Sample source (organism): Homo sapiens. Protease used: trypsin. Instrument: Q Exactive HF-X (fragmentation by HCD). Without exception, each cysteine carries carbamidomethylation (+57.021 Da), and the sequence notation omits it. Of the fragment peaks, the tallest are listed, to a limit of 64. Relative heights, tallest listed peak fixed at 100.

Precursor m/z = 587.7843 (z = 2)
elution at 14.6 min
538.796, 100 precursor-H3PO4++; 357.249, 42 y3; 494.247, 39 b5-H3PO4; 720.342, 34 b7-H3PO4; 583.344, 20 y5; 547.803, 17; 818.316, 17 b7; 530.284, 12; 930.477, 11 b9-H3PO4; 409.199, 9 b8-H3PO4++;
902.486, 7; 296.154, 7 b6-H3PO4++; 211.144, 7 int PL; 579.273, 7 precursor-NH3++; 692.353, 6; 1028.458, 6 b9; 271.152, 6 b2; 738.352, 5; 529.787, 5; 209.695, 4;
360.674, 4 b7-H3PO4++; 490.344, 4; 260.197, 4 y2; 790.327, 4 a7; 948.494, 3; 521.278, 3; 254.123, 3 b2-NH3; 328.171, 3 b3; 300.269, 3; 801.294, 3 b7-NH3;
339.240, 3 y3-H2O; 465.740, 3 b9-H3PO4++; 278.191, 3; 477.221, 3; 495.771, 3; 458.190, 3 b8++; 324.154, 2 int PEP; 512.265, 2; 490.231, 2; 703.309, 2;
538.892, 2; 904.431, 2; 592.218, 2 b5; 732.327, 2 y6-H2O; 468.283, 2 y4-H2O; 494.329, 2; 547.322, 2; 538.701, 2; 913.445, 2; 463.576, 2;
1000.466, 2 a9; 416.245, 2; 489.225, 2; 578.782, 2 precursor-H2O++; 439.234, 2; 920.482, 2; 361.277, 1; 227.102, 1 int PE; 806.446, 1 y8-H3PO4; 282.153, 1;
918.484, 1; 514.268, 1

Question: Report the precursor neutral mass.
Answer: 1173.554 Da, i.e. (m/z − 1.00728) × 2.

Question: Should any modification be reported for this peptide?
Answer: Yes, the following: phosphorylation on S5.

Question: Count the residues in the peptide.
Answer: It has 10 residues.

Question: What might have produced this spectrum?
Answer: NRGPS[Phospho]PEPLK
Certainty: 0.99

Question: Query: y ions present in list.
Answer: y2, y3 and y5.

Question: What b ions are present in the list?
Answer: b2, b3, b5, b7, b8 and b9.

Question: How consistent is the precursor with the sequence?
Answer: The calculated m/z is 587.7844, so the error is -0.2 ppm.